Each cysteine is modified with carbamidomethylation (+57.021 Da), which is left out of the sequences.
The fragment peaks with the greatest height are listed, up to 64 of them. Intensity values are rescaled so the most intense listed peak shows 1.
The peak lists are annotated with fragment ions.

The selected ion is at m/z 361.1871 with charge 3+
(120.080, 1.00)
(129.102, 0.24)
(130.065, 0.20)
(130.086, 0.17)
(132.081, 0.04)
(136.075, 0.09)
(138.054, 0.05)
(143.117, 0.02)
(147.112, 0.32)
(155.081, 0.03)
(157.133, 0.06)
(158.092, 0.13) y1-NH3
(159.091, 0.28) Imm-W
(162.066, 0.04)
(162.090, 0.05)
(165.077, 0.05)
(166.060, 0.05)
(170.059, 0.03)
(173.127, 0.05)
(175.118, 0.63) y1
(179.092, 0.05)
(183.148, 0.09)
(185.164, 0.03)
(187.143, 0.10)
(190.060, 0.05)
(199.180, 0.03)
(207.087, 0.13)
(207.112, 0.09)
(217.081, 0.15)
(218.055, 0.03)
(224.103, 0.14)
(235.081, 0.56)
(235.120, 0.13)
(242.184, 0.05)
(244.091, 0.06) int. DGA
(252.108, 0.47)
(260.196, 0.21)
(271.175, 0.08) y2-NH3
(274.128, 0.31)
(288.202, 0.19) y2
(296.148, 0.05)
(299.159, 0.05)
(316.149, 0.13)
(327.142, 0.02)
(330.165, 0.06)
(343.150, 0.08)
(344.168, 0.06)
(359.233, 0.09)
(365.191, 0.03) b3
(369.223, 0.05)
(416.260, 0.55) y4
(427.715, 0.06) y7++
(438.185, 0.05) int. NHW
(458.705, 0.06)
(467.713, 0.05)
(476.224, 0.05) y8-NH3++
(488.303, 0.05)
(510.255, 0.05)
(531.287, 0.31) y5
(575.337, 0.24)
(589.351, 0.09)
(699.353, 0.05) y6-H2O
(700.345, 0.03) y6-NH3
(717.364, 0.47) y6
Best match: INHWDGAIR - near certain, 99%
PTMs: none
Elemental formula: C48H72N16O13
Error: -6.5 ppm
Explained intensity: 32%
Bond coverage: 6 of 8
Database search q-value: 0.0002
Species: Mus musculus
Order not shown by the fragments: I1-N2, G6-A7

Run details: The sample analysed here came from Mus musculus. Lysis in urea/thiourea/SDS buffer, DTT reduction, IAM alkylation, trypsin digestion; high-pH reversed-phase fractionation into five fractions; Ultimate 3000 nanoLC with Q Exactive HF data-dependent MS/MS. Conditions of this sample: material: male germ cells; fraction: fraction 2. The digest was prepared with trypsin. Precursors were fragmented using HCD; instrument: Q Exactive HF.